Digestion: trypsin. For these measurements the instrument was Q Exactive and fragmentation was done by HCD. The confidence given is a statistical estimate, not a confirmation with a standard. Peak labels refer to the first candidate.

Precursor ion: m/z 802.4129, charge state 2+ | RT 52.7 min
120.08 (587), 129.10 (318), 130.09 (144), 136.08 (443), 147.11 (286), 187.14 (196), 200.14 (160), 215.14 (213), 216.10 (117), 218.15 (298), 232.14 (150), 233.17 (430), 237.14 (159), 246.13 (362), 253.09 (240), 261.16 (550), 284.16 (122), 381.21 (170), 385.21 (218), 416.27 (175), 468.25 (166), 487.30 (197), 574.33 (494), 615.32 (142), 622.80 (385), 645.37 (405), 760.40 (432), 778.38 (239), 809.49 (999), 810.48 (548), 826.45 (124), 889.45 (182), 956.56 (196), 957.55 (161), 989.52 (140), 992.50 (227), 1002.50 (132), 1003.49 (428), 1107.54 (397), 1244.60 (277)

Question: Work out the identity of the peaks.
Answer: {"147.11": "y1 +K", "218.15": "y2 +A", "381.21": "y3 +Y", "468.25": "y4 +S", "615.32": "y5 +F", "778.38": "y6 +Y", "992.50": "y8 +TL", "1107.54": "y9 +D", "1244.60": "y10 +H", "622.80": "y10²⁺", "261.16": "b2 +FL", "826.45": "b7", "989.52": "b8 +Y", "129.10": "y1-H2O", "130.09": "y1-NH3", "200.14": "y2-H2O", "233.17": "a2", "187.14": "int(TL-CO)", "215.14": "int(TL)", "237.14": "int(VH)", "253.09": "int(HD)", "120.08": "imm. F", "136.08": "imm. Y"}

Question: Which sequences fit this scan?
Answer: FLVHDTLYFSYAK 0.99

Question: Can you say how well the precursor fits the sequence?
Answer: The error is +1.9 ppm, given a calculated m/z of 802.4114.

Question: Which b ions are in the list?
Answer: b2, b7 and b8.